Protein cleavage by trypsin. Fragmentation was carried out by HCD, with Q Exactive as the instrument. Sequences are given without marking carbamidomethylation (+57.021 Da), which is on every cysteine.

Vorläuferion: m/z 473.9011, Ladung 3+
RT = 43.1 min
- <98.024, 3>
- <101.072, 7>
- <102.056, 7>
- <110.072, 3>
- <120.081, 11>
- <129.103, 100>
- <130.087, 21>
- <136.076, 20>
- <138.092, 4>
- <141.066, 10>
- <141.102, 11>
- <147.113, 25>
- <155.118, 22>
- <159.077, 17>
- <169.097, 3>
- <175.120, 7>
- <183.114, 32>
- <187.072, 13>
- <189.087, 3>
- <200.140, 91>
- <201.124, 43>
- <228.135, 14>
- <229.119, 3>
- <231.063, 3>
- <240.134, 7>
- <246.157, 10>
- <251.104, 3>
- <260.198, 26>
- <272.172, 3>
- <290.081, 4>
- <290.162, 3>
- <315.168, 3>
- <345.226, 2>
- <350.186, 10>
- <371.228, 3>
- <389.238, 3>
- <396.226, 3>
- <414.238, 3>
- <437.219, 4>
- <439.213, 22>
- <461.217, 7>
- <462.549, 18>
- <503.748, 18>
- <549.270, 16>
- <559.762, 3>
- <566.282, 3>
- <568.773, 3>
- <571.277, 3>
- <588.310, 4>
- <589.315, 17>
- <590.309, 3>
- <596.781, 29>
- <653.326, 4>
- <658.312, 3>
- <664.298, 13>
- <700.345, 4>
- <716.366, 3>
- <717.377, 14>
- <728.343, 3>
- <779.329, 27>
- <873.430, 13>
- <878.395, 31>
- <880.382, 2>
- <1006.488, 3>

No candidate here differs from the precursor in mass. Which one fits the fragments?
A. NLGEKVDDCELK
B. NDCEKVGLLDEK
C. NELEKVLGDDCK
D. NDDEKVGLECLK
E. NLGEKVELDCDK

Option A: NLGEKVDDCELK. b and y ions that find a matching peak: 12 for A, 2 for B, 2 for C, 4 for D and 8 for E.

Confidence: 0.99
Fragment annotation: 129.103 -> y1-H2O; 200.140 -> a2; 878.395 -> y7; 596.781 -> y10^2; 779.329 -> y6; 260.198 -> y2; 147.113 -> y1; 130.087 -> y1-NH3; 503.748 -> y8^2; 549.270 -> y4; 228.135 -> b2; 664.298 -> y5; 102.056 -> imm(E); 653.326 -> y11^2; 1006.488 -> y8; 371.228 -> y3-H2O; 414.238 -> int. GEKV; 315.168 -> int. GEK; 389.238 -> y3; 559.762 -> y9-NH3^2